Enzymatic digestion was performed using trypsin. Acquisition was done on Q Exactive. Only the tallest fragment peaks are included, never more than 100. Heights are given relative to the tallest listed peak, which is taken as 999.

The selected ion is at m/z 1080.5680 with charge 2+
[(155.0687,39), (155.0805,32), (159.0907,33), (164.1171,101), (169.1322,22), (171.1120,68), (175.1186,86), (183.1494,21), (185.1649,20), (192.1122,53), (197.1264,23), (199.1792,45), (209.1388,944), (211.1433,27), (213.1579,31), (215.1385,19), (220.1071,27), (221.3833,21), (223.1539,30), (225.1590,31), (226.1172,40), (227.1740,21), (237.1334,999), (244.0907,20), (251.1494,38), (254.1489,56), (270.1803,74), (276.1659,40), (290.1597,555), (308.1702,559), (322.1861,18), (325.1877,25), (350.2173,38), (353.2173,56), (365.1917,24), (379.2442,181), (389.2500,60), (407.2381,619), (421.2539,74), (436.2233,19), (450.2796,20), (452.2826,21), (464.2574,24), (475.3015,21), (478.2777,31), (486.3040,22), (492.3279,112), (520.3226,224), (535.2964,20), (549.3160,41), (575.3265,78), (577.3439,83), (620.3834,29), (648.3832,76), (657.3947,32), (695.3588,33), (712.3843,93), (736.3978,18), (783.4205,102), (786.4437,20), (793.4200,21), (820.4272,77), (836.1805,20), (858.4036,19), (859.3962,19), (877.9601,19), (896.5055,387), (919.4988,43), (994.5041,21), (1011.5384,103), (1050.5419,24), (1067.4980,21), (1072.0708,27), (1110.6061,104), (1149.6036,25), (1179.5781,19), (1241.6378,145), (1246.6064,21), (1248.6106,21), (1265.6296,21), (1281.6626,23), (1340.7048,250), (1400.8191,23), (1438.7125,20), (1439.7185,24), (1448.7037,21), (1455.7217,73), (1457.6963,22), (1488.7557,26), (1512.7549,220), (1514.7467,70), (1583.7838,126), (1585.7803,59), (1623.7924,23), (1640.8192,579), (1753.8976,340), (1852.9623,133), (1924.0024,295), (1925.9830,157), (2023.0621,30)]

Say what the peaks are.
m/z 175.1186: y1
m/z 276.1659: y2
m/z 389.2500: y3
m/z 575.3265: y4
m/z 712.3843: y5
m/z 783.4205: y6
m/z 896.5055: y7
m/z 1011.5384: y8
m/z 1110.6061: y9
m/z 1241.6378: y10
m/z 1340.7048: y11
m/z 1455.7217: y12
m/z 1512.7549: y13
m/z 1583.7838: y14
m/z 1640.8192: y15
m/z 1753.8976: y16
m/z 1852.9623: y17
m/z 1924.0024: y18
m/z 2023.0621: y19
m/z 237.1334: b2
m/z 308.1702: b3
m/z 407.2381: b4
m/z 520.3226: b5
m/z 577.3439: b6
m/z 648.3832: b7
m/z 820.4272: b9
m/z 919.4988: b10
m/z 1050.5419: b11
m/z 1149.6036: b12
m/z 695.3588: y5-NH3
m/z 994.5041: y8-NH3
m/z 1438.7125: y12-NH3
m/z 1623.7924: y15-NH3
m/z 290.1597: b3-H2O
m/z 1246.6064: b13-H2O
m/z 209.1388: a2
m/z 379.2442: a4
m/z 492.3279: a5
m/z 620.3834: a7
m/z 171.1120: int VA
m/z 185.1649: int VI-CO
m/z 197.1264: int LT-H2O
m/z 213.1579: int VI
m/z 215.1385: int LT
m/z 244.0907: int AGD
m/z 270.1803: int VAV
m/z 322.1861: int IAH
m/z 159.0907: imm W
m/z 1439.7185: y12-NH3 isotope

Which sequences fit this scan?
HVAVIGAGDVMVDIAHWLTR (0.99)

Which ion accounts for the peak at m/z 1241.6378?
m/z 1241.6378: y10, the last 10 residues (MVDIAHWLTR), charge 1+.

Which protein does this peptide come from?
Putative Ferredoxin-NADP(+) reductase (NITMOv2_2087, A0A0K2GCC5), residues 148 to 167.